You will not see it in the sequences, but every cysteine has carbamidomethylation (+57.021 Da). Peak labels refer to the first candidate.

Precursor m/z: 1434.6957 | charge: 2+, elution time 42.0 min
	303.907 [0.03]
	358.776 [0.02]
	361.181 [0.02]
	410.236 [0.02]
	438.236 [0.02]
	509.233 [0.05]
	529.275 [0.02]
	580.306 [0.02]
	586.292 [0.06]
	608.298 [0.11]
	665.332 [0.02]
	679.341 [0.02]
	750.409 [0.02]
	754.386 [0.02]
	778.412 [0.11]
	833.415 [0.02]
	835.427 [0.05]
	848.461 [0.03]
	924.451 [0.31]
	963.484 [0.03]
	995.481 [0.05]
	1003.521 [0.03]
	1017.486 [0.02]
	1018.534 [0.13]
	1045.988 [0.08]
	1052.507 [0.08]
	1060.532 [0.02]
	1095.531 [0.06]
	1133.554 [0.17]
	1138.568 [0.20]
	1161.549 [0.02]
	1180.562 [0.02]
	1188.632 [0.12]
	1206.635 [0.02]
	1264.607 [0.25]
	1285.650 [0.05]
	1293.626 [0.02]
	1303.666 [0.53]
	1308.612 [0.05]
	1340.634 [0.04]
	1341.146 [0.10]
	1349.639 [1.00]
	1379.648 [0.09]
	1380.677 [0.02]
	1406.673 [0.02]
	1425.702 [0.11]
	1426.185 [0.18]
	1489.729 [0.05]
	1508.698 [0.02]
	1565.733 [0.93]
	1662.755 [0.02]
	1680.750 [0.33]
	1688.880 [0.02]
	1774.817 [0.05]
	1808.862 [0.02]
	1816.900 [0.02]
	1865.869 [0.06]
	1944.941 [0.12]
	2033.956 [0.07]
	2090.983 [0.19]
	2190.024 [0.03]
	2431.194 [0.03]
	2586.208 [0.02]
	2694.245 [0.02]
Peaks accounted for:
m/z 361.181: y_3
m/z 529.275: y_5
m/z 586.292: y_6
m/z 754.386: y_8
m/z 924.451: y_10
m/z 995.481: y_11
m/z 1052.507: y_12
m/z 1180.562: y_13
m/z 1308.612: y_15
m/z 1379.648: y_16
m/z 1508.698: y_17
m/z 1565.733: y_18
m/z 1680.750: y_19
m/z 1808.862: y_20
m/z 1865.869: y_21
m/z 2033.956: y_23
m/z 1017.486: y_23(2+)
m/z 2090.983: y_24
m/z 1045.988: y_24(2+)
m/z 2190.024: y_25
m/z 1095.531: y_25(2+)
m/z 2431.194: y_28
m/z 1264.607: y_29(2+)
m/z 1349.639: y_31(2+)
m/z 438.236: b_5
m/z 608.298: b_7
m/z 679.341: b_8
m/z 778.412: b_9
m/z 835.427: b_10
m/z 1003.521: b_12
m/z 1060.532: b_13
m/z 1188.632: b_14
m/z 1303.666: b_15
m/z 1489.729: b_17
m/z 1816.900: b_21
m/z 1944.941: b_23
m/z 2694.245: b_32
m/z 1662.755: y_19-H2O
m/z 1340.634: y_31-H2O(2+)
m/z 1341.146: y_31-NH3(2+)
m/z 1285.650: b_15-H2O
m/z 1133.554: b_27-NH3(2+)
m/z 1161.549: b_28-H2O(2+)
m/z 410.236: a_5
m/z 580.306: a_7
m/z 750.409: a_9
m/z 1425.702: parent-H2O(2+)
m/z 1426.185: parent-NH3(2+)
m/z 509.233: int(P[Oxidation]GPP[Oxidation]GA)
Shortlist:
- GLP[Oxidation]GPP[Oxidation]GAVGPAGKDGEAGAQGAP[Oxidation]GPAGPAGER, 70%

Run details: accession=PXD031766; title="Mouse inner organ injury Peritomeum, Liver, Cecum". Species of origin: Mus musculus. The sample: strain: C57BL/6J; genotype: wild type; material: peritoneum; site: distant wound; treatment: surface matrix labeling with NHS-biotin and distant injury; time: 24 hours post injury; extract: streptavidin pulldown of biotin-labeled matrix. Protease for the digest: trypsin. Recorded with HCD fragmentation (instrument: Q Exactive HF).